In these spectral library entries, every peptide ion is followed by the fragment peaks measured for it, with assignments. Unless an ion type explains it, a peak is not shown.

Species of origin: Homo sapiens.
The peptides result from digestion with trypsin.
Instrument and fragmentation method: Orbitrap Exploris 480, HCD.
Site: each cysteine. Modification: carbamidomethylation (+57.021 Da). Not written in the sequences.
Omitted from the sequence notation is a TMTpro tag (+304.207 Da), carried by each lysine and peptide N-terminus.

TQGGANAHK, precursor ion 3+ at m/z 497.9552
110.071	100	imm. H
158.092	16	QG-CO internal
186.088	7	QG internal
209.104	7	AH internal
294.693	38	y2++
305.214	24	cleaved tag
406.262	16	b1+
451.320	75	y1+
534.321	11	b2+
588.379	31	y2+
591.344	9	b3+
648.364	36	b4+
659.417	8	y3+
691.406	13	a5+
719.401	29	b5+
833.444	27	b6+
904.483	12	b7+
Confidence: 99%

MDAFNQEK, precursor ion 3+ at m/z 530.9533
120.081	100	imm. F
305.214	25	cleaved tag
436.255	8	b1+
451.320	62	y1+
551.282	55	b2+
562.353	8	y2-H2O+
580.362	18	y2+
594.324	7	a3+
622.319	48	b3+
741.392	6	a4+
769.387	10	b4+
Confidence: 99%

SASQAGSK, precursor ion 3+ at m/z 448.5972
305.214	28	cleaved tag
392.246	60	b1+
435.289	16	a2+
451.320	39	y1+
463.283	100	b2+
532.305	43	b3-H2O+
538.352	20	y2+
550.315	33	b3+
595.373	30	y3+
678.374	23	b4+
Confidence: 99%